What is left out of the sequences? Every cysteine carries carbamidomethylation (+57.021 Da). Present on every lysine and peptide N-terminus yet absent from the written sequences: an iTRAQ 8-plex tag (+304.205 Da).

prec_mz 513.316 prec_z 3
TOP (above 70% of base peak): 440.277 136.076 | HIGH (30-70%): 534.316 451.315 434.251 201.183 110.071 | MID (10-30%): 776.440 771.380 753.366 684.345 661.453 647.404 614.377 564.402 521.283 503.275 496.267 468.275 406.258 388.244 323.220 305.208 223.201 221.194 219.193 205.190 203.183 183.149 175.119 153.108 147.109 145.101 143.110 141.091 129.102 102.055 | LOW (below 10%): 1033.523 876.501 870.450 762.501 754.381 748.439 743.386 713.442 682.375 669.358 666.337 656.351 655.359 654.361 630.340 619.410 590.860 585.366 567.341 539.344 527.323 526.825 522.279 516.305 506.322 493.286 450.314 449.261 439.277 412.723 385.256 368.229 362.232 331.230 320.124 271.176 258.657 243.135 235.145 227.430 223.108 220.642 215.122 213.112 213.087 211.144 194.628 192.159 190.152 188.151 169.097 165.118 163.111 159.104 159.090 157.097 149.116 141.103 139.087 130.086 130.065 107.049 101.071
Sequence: TQLETPLK (prob. 99%)
Mods: only the fixed ones
Elemental formula: C55[13C]14H120N16[15N]2O20
Share of listed intensity explained: 17%
Bond coverage: 7 of 7
Protein: Pentraxin family member (CRP, A0A452EPJ0)
Species: Capra hircus
Fragment ions: 101.071 -> immonium Q, 102.055 -> immonium E, 331.230 -> y3++, 406.258 -> b1, 451.315 -> y1, 506.322 -> a2, 516.305 -> b2-H2O, 534.316 -> b2, 564.402 -> y2, 619.410 -> a3, 647.404 -> b3, 661.453 -> y3, 762.501 -> y4, 776.440 -> b4

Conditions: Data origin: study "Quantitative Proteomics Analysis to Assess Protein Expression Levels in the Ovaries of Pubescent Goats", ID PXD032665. This one is from Capra hircus. Enzyme: trypsin. Run on Q Exactive HF.